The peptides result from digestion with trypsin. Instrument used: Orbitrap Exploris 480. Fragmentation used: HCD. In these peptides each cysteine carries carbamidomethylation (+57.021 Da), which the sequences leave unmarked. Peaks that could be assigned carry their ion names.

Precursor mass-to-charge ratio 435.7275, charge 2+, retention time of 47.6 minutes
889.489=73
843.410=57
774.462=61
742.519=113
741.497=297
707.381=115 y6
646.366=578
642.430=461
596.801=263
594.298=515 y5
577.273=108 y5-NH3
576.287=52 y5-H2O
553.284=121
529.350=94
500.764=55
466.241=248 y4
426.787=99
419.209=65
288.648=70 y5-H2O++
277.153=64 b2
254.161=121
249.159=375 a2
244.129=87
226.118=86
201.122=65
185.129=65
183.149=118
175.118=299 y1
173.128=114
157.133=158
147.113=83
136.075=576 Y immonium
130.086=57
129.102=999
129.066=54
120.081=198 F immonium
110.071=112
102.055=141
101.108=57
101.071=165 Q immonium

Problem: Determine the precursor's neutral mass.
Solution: Evaluating 2 × (m/z − 1.00728) gives 869.440 Da.

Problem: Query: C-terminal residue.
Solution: Arginine, symbol R.

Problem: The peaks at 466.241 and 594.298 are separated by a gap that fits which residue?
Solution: The interval measures 128.057 and matches glutamine (Q), residue mass 128.059.

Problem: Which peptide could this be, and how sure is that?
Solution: YLQGFSR (prob. 98%)

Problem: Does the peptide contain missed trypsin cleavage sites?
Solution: No, none.

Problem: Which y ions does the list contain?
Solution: y1, y4, y5 and y6.

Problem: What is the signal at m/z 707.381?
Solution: The peak at m/z 707.381 is assigned to y6, which represents the last 6 residues (LQGFSR), charge 1+.